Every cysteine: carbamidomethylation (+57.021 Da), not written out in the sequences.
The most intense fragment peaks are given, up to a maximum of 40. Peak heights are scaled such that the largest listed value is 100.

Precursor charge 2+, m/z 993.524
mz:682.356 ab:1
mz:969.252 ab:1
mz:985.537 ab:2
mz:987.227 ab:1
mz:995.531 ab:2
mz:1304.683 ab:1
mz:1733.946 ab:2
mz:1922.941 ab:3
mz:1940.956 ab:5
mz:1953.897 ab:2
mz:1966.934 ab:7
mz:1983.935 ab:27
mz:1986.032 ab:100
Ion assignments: nothing assigned
Assignment: no confident match

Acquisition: Derived from Homo sapiens. Protein cleavage by trypsin. Instrument used: maXis.